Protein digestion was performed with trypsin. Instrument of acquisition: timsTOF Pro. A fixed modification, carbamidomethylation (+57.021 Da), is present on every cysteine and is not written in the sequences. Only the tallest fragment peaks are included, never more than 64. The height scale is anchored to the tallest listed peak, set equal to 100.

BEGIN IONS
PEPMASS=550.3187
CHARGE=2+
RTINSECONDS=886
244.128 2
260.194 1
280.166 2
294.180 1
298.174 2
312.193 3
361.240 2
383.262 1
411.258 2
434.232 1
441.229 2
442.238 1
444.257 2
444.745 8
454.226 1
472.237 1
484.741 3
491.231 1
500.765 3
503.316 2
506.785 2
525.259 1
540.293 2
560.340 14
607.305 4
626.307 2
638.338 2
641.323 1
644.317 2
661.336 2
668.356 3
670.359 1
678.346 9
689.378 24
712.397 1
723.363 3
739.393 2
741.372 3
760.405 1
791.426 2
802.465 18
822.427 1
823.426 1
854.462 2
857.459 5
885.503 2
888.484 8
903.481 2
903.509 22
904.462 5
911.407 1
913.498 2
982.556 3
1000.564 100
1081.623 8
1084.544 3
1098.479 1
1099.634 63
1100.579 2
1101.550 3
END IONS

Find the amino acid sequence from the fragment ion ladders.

For the precursor at m/z 550.3187 in charge state 2+, the neutral mass is 1098.623 Da.

y ladder from the C-terminus, baseline water + proton = 19.018:
y2 260.194: +241.176 = possibly K + L/I (order not shown)
y3 361.240: +101.046 = T
y5 503.316: +142.076 = tentatively A + A
y6 560.340: +57.024 = G
y7 689.378: +129.038 = E
y8 802.465: +113.087 = L/I
y9 903.509: +101.044 = T
y10 1000.564: +97.055 = P
MH+ minus the last y ion: 99.07 = V

b-ion series, N-terminus onward, starting at 1.007 (a proton):
b ion 298.174: +297.167 = a stretch of undetermined residues
b ion 411.258: +113.084 = L/I
b ion 540.293: +129.035 = E
b ion 668.356: +128.063 = possibly Q, or A + G (order not shown)
b ion 739.393: +71.037 = A
From the last b ion up to MH+ less water: 342.23 = a stretch of undetermined residues

From b 668.356, y 503.316 and the neutral mass: 71.03 = A

Partial sequence: VPTLEGAAT(241.176 Da). I and L are not distinguished.

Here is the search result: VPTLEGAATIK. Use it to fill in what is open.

241.176 Da is IK, whose residues add up to 241.179.
Calculated mass 1098.628 Da; observed 1098.623 Da.

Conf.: 99%
Marked peaks: [(260.194, "y(2)"), (361.240, "y(3)"), (503.316, "y(5)"), (560.340, "y(6)"), (689.378, "y(7)"), (802.465, "y(8)"), (903.509, "y(9)"), (1000.564, "y(10)"), (298.174, "b(3)"), (411.258, "b(4)"), (540.293, "b(5)"), (668.356, "b(7)"), (739.393, "b(8)"), (885.503, "y(9)-H2O"), (982.556, "y(10)-H2O"), (280.166, "b(3)-H2O"), (822.427, "b(9)-H2O"), (383.262, "a(4)"), (1099.634, "parent"), (244.128, "AAT internal"), (294.180, "PTL-H2O internal"), (312.193, "PTL internal"), (441.229, "PTLE internal"), (823.426, "b(9)-H2O isotope")]